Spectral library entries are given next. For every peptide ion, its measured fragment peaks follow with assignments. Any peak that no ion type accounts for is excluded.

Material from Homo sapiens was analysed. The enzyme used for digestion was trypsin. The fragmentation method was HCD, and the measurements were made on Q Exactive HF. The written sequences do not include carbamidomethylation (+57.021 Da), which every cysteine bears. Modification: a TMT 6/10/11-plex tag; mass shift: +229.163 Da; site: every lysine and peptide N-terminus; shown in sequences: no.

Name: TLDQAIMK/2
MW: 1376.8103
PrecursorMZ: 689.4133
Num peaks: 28
200.103 3 internal QA
230.170 100 whole tag
244.093 4 internal DQ
303.223 17 a1
315.130 6 internal DQA
331.218 35 b1
357.176 3 internal LDQ
376.276 42 y1
416.307 5 a2
428.214 4 internal LDQA
444.302 12 b2
507.316 35 y2
515.304 2 y7-H2O^2
559.329 73 b3
620.400 19 y3
659.393 7 a4
687.388 38 b4
691.437 14 y4
730.429 13 a5
740.414 3 b5-H2O
758.424 43 b5
802.469 10 y5-NH3
819.496 15 y5
843.514 8 a6
871.508 22 b6
934.523 9 y6
1002.548 7 b7
1047.608 6 y7
Estimated confidence: 99%

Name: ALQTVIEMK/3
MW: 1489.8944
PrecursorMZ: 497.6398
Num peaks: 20
215.139 15 internal IE-CO
230.170 100 whole tag
243.134 11 internal IE
273.212 14 a1
301.207 57 b1
376.276 96 y1
386.296 14 a2
414.291 79 b2
507.316 79 y2
514.355 12 a3
542.350 99 b3
615.403 25 a4
618.349 18 y3-H2O
625.387 78 b4-H2O
636.359 57 y3
643.398 96 b4
714.469 11 a5
724.455 13 b5-H2O
742.466 29 b5
749.443 34 y4
Estimated confidence: 99%

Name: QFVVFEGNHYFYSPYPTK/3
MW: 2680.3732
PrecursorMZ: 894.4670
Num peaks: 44
110.072 100 immonium H
120.081 15 immonium F
136.076 12 immonium Y
224.114 5 internal NH-CO
230.170 30 whole tag
233.128 7 internal PY-CO
247.144 2 internal FV
252.109 2 internal NH
261.123 4 internal PY
273.135 6 internal HY-CO
277.118 5 internal FE
283.144 4 internal YF-CO
301.129 5 internal HY
309.130 3 internal GNH
311.139 3 internal YF
330.234 7 a1
334.140 3 internal FEG
358.229 19 b1
376.276 28 y1
459.313 2 y2-H2O
477.302 5 a2
477.324 8 y2
505.297 25 b2
556.366 3 y3-H2O
574.376 80 y3
576.369 5 a3
604.366 41 b3
635.332 3 b9-H2O^2
635.825 3 b9-NH3^2
644.338 15 b9^2
675.439 3 a4
703.434 49 b4
725.870 3 b10^2
737.439 14 y4
822.507 3 a5
834.492 25 y5
850.502 21 b5
921.524 10 y6
979.545 17 b6
1036.567 14 b7
1084.585 4 y7
1122.615 9 a8
1150.609 41 b8
1231.657 3 y8
Estimated confidence: 99%

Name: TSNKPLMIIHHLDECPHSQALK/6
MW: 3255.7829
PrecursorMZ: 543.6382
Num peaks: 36
110.072 80 immonium H
133.043 4 immonium C(cam)
183.149 12 internal PL-CO
207.124 15 internal PH-CO
211.144 9 internal PL
217.137 11 internal LM-CO
223.155 10 internal IH-CO
230.170 100 whole tag
235.119 14 internal PH
245.132 8 internal LM
251.150 15 internal IH
275.125 10 internal HH
331.218 10 b1
342.185 5 internal PLM
364.234 5 internal IIH
366.177 4 internal HLD
376.276 62 y1
390.255 4 a2
400.239 13 b2-H2O
418.250 20 b2
445.279 99 b4^2
489.360 19 y2
532.293 9 b3
550.347 20 b6^2
560.397 13 y3
615.868 20 b7^2
653.713 4 b13^3
671.428 4 y4-NH3
672.409 14 b8^2
688.456 8 y4
728.951 10 b9^2
775.487 20 y5
797.482 4 b10^2
832.424 6 y12^2
912.547 4 y6
1009.600 7 y7
Estimated confidence: 99%

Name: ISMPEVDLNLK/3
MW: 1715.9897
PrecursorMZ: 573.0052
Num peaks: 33
199.108 11 internal PE-CO
200.139 6 internal LN-CO
201.123 20 internal EV-CO
211.108 3 internal EV-H2O
215.103 6 internal VD
227.103 23 internal PE
228.134 6 internal LN
229.118 4 internal EV
230.170 59 whole tag
315.259 14 a1
343.254 28 b1
359.249 3 y1-NH3
376.276 88 y1
402.291 5 a2
412.275 10 b2-H2O
430.286 70 b2
441.198 14 internal PEVD
489.360 40 y2
533.332 25 a3
543.316 17 b3-H2O
561.327 100 b3
586.376 21 y3-NH3
603.403 45 y3
658.379 6 b4
699.461 6 y4-NH3
716.486 10 y4
759.427 22 a5
787.422 70 b5
814.488 8 y5-NH3
831.513 9 y5
858.495 4 a6
886.490 4 b6
1001.517 32 b7
Estimated confidence: 99%

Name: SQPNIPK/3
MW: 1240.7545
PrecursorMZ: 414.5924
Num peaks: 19
184.108 2 internal PN-CO
212.103 23 internal PN
230.170 42 whole tag
237.168 16 y2^2
289.207 6 a1
317.202 35 b1
359.249 2 y1-NH3
376.276 50 y1
399.255 3 y5^2
417.266 19 a2
427.250 9 b2-H2O
428.234 6 b2-NH3
445.261 96 b2
455.318 1 y2-H2O
473.329 100 y2
542.315 3 b3
628.362 16 a4
639.330 2 b4-NH3
656.356 44 b4
Estimated confidence: 99%